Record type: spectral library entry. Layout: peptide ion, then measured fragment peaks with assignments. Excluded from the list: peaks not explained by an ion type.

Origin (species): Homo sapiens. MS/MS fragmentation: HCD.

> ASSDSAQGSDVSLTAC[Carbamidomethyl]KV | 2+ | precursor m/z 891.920
- 131.082 [64] a2
- 159.077 [282] b2
- 203.067 [79] int. SD
- 228.098 [86] b3-H2O
- 246.183 [412] y2
- 272.087 [82] int. SSD-H2O
- 289.134 [233] int. C[Carbamidomethyl]K
- 290.099 [189] int. SSD
- 343.126 [250] b4-H2O
- 361.134 [293] b4
- 406.214 [408] y3
- 430.157 [191] b5-H2O
- 448.170 [274] b5
- 477.252 [485] y4
- 501.196 [272] b6-H2O
- 519.207 [245] b6
- 578.299 [699] y5
- 629.250 [68] b7-H2O
- 647.261 [199] b7
- 691.375 [266] y6
- 778.417 [722] y7
- 877.482 [167] y8
- 975.468 [62] y9-NH3
- 992.499 [277] y9
- 1079.536 [95] y10
- 1118.560 [75] y11-H2O
- 1136.561 [999] y11
- 1247.589 [261] y12-NH3
- 1264.633 [402] y12
- 1335.658 [339] y13
- 1422.691 [74] y14
Certainty: 0.99

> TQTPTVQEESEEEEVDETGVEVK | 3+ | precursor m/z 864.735
- 102.056 [317] imm E
- 129.103 [218] y1-H2O
- 130.087 [109] y1-NH3
- 147.113 [320] y1
- 199.106 [59] int. TP
- 201.123 [79] int. TV
- 215.103 [61] int. VD
- 217.082 [115] int. ES
- 230.115 [525] b2
- 231.098 [62] int. ET
- 241.082 [140] int. EE-H2O
- 246.182 [312] y2
- 259.093 [383] int. EE
- 331.162 [375] b3
- 346.123 [198] int. EES
- 357.216 [130] y3-H2O
- 370.123 [68] int. EEE-H2O
- 375.225 [331] y3
- 388.136 [95] int. EEE
- 474.293 [126] y4
- 511.253 [83] b5-H2O
- 529.265 [67] b5
- 531.315 [433] y5
- 610.319 [377] b6-H2O
- 628.327 [281] b6
- 632.362 [379] y6
- 756.388 [87] b7
- 761.405 [278] y7
- 876.432 [999] y8
- 975.499 [470] y9
- 1233.588 [99] y11
Certainty: 0.99

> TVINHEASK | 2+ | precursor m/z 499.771
- 110.072 [10] imm H
- 129.103 [80] y1-H2O
- 130.087 [37] y1-NH3
- 147.114 [42] y1
- 173.130 [999] a2
- 201.125 [370] b2
- 228.135 [12] int. IN
- 234.147 [65] y2
- 252.111 [31] int. NH
- 267.111 [33] int. HE
- 305.184 [51] y3
- 314.209 [13] b3
- 320.139 [11] int. HEA-H2O
- 338.148 [15] int. HEA
- 343.169 [49] y6++
- 365.196 [35] int. INH
- 381.155 [48] int. NHE
- 391.198 [50] y7-NH3++
- 399.712 [226] y7++
- 416.217 [25] y4-H2O
- 425.182 [11] int. HEAS
- 434.228 [73] y4
- 449.247 [71] y8++
- 452.193 [33] int. NHEA
- 490.767 [35] precursor-H2O++
- 491.260 [25] precursor-NH3++
- 494.242 [90] int. INHE
- 553.277 [14] y5-H2O
- 571.287 [178] y5
- 668.305 [73] y6-NH3
- 685.331 [306] y6
- 694.360 [38] b6
- 765.394 [31] b7
- 780.403 [39] y7-H2O
- 781.393 [87] y7-NH3
- 798.417 [720] y7
- 852.429 [24] b8
Certainty: 0.99

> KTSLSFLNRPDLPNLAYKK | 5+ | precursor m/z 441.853
- 120.081 [999] imm F
- 129.102 [381] y1-H2O
- 130.086 [51] y1-NH3
- 136.075 [86] imm Y
- 147.112 [82] y1
- 185.127 [61] int. LA
- 207.112 [238] int. SF-CO
- 212.102 [137] int. PN
- 212.139 [42] b2-H2O
- 230.149 [45] b2
- 235.107 [40] int. SF
- 275.206 [67] y2
- 292.165 [79] int. YK
- 299.169 [47] b3-H2O
- 317.181 [115] b3
- 408.733 [77] y7-NH3++
- 412.252 [35] b4-H2O
- 417.246 [203] y7++
- 430.264 [198] b4
- 438.271 [135] y3
- 476.933 [58] y12+++
- 477.267 [67] y12+++ iso1
- 483.228 [187] int. NRPD
- 499.284 [122] b5-H2O
- 509.306 [226] y4
- 514.629 [84] y13+++
- 517.297 [135] b5
- 563.649 [40] y14+++
- 664.364 [86] b6
- 706.384 [40] y12-NH3++
- 714.900 [134] y12++
- 715.401 [148] y12++ iso1
- 736.431 [170] y6
- 771.442 [123] y13++
- 771.942 [141] y13++ iso1
- 816.459 [43] y7-NH3
- 833.483 [172] y7
Certainty: 0.99